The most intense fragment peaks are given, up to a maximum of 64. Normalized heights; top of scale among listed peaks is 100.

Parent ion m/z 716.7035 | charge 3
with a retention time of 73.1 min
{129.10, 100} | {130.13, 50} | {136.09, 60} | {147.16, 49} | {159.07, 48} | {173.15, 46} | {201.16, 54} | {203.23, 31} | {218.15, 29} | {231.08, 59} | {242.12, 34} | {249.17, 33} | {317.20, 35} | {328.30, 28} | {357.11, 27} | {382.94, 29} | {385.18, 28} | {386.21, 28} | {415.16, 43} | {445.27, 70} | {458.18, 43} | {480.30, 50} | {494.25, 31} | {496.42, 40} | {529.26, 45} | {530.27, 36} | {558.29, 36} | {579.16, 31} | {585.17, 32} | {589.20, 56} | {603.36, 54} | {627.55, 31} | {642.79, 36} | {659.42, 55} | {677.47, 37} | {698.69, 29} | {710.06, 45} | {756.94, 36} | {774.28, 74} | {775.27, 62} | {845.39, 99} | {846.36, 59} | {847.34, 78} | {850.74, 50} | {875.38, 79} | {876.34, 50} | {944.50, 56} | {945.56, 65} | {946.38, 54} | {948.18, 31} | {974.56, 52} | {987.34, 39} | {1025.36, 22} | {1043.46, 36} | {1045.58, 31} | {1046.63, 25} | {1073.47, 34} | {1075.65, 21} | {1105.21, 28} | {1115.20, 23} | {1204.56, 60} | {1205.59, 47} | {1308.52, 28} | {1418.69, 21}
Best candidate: VSSGRDLGCVTEVADTLGAVAK
Certainty: very strong, 99%
Runners-up: none
Chemical formula: C89H154N26O33S | Calculated mass: 2147.0892 Da | Explained intensity: 38% | Bonds covered: 12 of 21 | Residues the ladder does not order: S2-C9, A14-D15, G18-A19
Peak annotations:
mz,ion
129.10,y1-18
147.16,y1
159.07,a2
218.15,y2
317.20,y3
445.27,y5
558.29,y6
659.42,y7
774.28,y8 or y16^2+
845.39,y9
846.36,y9 13C
875.38,b9
876.34,b9 13C
944.50,y10
974.56,b10
1025.36,y21^2+
1073.47,y11
1075.65,b11
1204.56,b12
1205.59,b12 13C

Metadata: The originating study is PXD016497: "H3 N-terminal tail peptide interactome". This one is from Xenopus laevis. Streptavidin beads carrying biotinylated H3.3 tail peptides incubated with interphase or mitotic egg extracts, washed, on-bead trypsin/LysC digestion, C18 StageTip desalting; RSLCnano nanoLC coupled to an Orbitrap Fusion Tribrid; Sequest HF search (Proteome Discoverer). The sample: material: egg extract; extract: biotinylated H3.3 N-terminal tail peptide pull-down, streptavidin beads. Proteolysis was carried out with trypsin. Dissociation method: HCD. Expect fragment mass errors of up to 0.5 m/z.